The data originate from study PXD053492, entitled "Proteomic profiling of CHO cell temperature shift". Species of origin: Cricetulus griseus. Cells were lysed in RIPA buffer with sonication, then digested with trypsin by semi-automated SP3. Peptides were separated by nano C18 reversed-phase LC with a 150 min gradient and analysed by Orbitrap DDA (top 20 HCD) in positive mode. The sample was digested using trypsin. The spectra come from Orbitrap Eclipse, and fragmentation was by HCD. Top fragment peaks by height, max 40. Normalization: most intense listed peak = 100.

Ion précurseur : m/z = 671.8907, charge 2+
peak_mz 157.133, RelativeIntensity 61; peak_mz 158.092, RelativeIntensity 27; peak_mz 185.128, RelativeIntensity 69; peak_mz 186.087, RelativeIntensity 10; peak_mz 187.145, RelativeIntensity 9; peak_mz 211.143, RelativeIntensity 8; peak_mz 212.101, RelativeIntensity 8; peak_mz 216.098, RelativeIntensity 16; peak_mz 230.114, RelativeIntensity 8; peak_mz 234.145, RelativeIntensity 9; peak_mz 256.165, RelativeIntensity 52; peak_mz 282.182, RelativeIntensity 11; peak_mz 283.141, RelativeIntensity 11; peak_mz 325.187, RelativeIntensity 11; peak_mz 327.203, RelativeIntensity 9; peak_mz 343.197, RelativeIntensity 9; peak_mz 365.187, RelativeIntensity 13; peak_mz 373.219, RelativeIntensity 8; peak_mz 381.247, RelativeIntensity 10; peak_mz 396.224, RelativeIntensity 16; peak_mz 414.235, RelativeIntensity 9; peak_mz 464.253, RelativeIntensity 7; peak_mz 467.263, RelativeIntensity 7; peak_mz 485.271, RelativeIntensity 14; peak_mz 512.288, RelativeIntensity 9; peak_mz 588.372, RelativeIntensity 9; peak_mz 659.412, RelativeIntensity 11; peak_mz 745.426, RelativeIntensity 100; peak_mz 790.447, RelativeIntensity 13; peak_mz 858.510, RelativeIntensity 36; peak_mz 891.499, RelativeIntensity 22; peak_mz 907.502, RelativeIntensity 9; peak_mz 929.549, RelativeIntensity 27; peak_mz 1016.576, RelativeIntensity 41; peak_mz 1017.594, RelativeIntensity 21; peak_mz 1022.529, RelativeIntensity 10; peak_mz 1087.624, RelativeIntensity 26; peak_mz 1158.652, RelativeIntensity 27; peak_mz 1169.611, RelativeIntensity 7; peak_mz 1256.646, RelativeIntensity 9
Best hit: ALAASALPALVMSK, 99%
Mods: none
Calculated monoisotopic mass: 1341.7690 Da
Bonds covered: 9 of 13
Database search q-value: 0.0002
Cleavage: one end was not made by the enzyme
Order not shown by the fragments: A1-L2, P8-L10, S13-K14
Explained peaks:
157.133 → a(2)
185.128 → b(2)
211.143 → internal LP
212.101 → internal AAS-H2O
230.114 → internal AAS
234.145 → y(2)
256.165 → b(3)
282.182 → internal ALP
327.203 → b(4)
343.197 → internal LAAS
365.187 → y(3)
373.219 → y(7)++
381.247 → internal PALV
396.224 → b(5)-H2O
414.235 → b(5)
464.253 → y(4)
467.263 → b(6)-H2O
485.271 → b(6)
512.288 → internal PALVM
745.426 → y(7)
858.510 → y(8)
929.549 → y(9)
1016.576 → y(10)
1087.624 → y(11)
1158.652 → y(12)